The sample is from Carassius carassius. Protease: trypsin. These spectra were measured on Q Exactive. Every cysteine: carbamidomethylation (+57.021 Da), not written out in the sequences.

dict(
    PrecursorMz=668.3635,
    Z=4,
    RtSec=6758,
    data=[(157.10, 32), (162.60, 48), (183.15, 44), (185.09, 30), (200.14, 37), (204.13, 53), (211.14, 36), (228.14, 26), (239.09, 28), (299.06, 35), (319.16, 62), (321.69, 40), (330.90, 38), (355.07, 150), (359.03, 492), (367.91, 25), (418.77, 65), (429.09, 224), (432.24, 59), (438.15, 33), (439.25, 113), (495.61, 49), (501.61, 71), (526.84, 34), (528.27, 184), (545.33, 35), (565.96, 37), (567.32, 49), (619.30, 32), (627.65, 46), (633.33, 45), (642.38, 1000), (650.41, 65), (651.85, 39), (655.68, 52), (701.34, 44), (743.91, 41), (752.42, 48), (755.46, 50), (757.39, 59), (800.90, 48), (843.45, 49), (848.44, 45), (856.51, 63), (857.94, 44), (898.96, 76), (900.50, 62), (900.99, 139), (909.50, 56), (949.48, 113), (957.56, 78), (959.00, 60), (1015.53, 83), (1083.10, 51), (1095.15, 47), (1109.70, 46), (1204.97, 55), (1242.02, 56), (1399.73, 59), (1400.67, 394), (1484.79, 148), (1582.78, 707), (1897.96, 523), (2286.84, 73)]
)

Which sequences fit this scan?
{"VRRPERPNS[+79.9663]LDLSITTLPLLDGK": 0.99}

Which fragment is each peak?
y2 at 204.13 | y3 at 319.16 | y4 at 432.24 | y5 at 545.33 | y6 at 642.38 | y6(2+) at 321.69 | y7 at 755.46 | y8 at 856.51 | y9 at 957.56 | b11 at 1400.67 | b12(2+) at 757.39 | b13(2+) at 800.90 | b11-98(2+) at 651.85 | b13-18 at 1582.78 | b14-18(2+) at 848.44 | b15-18(2+) at 898.96 | b16-18 at 1897.96 | b16-98(2+) at 909.50 | b16-18(2+) at 949.48 | int(LP-28) at 183.15 | int(LP) at 211.14 | int(PLLD) at 439.25

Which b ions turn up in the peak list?
b11, b12 and b13.